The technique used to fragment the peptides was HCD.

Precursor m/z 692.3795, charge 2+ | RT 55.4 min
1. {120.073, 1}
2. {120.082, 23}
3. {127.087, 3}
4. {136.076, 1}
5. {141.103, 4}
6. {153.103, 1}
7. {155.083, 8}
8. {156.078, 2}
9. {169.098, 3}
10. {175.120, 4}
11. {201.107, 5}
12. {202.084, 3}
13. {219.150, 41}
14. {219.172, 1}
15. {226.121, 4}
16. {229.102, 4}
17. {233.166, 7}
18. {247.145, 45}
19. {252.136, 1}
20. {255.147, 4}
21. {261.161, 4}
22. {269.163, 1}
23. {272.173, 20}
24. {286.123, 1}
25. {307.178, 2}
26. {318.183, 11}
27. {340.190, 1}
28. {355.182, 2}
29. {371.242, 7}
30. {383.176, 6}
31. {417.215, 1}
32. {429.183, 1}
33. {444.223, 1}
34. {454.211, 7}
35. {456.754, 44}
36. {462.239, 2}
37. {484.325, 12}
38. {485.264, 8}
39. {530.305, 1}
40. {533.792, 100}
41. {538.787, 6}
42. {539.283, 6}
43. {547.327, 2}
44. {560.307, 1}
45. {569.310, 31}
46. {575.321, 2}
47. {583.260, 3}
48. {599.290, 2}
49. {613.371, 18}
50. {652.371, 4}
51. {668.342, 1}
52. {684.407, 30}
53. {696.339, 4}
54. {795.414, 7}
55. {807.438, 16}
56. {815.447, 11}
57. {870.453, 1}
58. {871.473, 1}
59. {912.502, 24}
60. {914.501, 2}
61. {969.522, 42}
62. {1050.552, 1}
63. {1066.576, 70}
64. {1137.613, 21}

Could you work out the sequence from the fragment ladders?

The precursor sits at m/z 692.3795 with charge 2+, so the neutral mass is 1382.744 Da.

y series, C-terminal end first, starting from the mass of water plus a proton (19.018):
y1 175.120: +156.102 = R
y2 272.173: +97.053 = P
y3 371.242: +99.069 = V
y4 484.325: +113.083 = L/I
y5 613.371: +129.046 = E
y6 684.407: +71.036 = A
y7 815.447: +131.040 = M
y8 912.502: +97.055 = P
y9 969.522: +57.020 = G
y10 1066.576: +97.054 = P
y11 1137.613: +71.037 = A
The whole peptide (MH+) lies 246.14 above the last y ion, matching a gap that may be F + V (this step gives no order)

b ions, from the N-terminus, starting at a proton (1.007):
b2 247.145: +246.138 = a gap that may be F + V (this step gives no order)
b3 318.183: +71.038 = A
b 569.310: +251.127 = an unassigned stretch

Result: {246.138}APGPMAELVPR, incomplete where a mass is shown. Any L could be I.

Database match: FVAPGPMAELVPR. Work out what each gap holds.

FV weighs 246.137, for the gap of 246.138.
Peptide mass: 1382.738 Da (calculated).

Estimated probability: 0.99
Interpreted peaks: 175.120 = y1+; 272.173 = y2+; 371.242 = y3+; 484.325 = y4+; 613.371 = y5+; 684.407 = y6+; 815.447 = y7+; 912.502 = y8+; 456.754 = y8++; 969.522 = y9+; 485.264 = y9++; 1066.576 = y10+; 533.792 = y10++; 1137.613 = y11+; 247.145 = b2+; 318.183 = b3+; 569.310 = b6+; 255.147 = y2-NH3+; 560.307 = y11-H2O++; 219.150 = a2+; 127.087 = internal PG-CO; 141.103 = internal AP-CO; 155.083 = internal PG; 169.098 = internal AP; 201.107 = internal PM-CO; 226.121 = internal APG; 229.102 = internal PM; 252.136 = internal PGP; 286.123 = internal GPM; 383.176 = internal PGPM; 429.183 = internal PMAE; 454.211 = internal PGPMA; 583.260 = internal PGPMAE; 120.082 = immonium F